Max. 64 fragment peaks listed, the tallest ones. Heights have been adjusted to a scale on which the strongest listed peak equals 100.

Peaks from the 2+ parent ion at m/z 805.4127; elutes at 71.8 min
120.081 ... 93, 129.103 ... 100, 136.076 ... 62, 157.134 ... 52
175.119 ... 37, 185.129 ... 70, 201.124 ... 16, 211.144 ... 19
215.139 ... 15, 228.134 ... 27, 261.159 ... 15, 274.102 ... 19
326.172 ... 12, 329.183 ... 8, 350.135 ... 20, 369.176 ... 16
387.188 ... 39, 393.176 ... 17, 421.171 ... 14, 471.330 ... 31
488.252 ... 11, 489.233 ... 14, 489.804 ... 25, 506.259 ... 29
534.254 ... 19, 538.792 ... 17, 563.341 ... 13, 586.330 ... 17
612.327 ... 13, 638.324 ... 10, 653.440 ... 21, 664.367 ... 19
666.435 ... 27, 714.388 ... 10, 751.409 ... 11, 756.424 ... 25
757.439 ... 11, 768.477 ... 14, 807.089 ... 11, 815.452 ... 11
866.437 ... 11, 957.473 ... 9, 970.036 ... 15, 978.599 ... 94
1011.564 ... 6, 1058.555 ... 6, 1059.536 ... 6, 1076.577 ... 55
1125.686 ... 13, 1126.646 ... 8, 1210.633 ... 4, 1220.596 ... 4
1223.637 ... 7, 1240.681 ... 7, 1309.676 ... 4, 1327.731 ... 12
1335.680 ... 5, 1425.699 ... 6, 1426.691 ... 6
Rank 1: LASDFPLDLS[Phospho]PVKK, 95%
Modified residues: phosphorylation on S10
Elemental formula: C71H117N16O24P
Theoretical neutral mass: 1608.8164 Da
Error: -3.5 ppm
Cleavages seen: 7 of 13
Species: Mus musculus
Observed mass: 1608.811 Da
Residues whose order the peaks leave open: L1-A2, S3-D4, P6-L7, P11-K14
Explained peaks: 120.081 = immonium F; 129.103 = y1-H2O; 157.134 = a2; 185.129 = b2; 211.144 = PL internal; 274.102 = ASD internal; 326.172 = PLD internal; 350.135 = SDF internal; 369.176 = b4-H2O; 387.188 = b4; 421.171 = ASDF internal; 471.330 = y4; 489.804 = y9-H3PO4++; 506.259 = a5; 534.254 = b5; 538.792 = y9++; 563.341 = y10-H3PO4++; 612.327 = y10++; 638.324 = y5; 653.440 = y6-H3PO4; 664.367 = y12-H3PO4++; 751.409 = y6; 756.424 = precursor-H3PO4++; 866.437 = y7; 978.599 = y9-H3PO4; 1058.555 = y9-H2O; 1059.536 = y9-NH3; 1076.577 = y9; 1223.637 = y10; 1240.681 = y11-H3PO4; 1327.731 = y12-H3PO4; 1425.699 = y12; 1426.691 = y12 iso1

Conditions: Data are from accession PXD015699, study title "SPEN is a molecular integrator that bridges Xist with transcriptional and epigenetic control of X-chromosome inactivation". This one is from Mus musculus. Enzymatic digestion was performed using trypsin. The measurements used Q Exactive HF-X as the mass spectrometer and HCD for fragmentation.